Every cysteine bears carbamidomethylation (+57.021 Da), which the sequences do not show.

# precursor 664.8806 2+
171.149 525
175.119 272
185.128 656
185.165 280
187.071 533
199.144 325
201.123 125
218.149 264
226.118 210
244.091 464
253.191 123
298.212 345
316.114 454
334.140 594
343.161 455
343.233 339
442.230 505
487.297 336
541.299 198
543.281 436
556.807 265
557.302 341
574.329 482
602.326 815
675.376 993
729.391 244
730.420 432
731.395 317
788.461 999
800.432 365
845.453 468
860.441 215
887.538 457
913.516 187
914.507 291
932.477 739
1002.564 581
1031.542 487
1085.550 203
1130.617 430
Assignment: IAIVSDKPQTTR (99%)
Modified residues: none; Mass error: +0.5 ppm; Share of listed intensity explained: 25%; Bond coverage: 7 of 11; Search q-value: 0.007; Protein match: GTPase Era (era, A0ABM8RD60); Protein positions: 28-39; Observed mass: 1327.747 Da; Order taken from the database: I1-A2, P8-T11
Identified fragments: y1 = 175.119, b2 = 185.128, b3 = 298.212, y5 = 602.326, y6 = 730.420, y7 = 845.453, y8 = 932.477, y9 = 1031.542

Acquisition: Sample: Nitrospira marina Nb-295. Experimental condition: strain: Nb-295; material: cells. Protease used: trypsin. Instrument used: Q Exactive.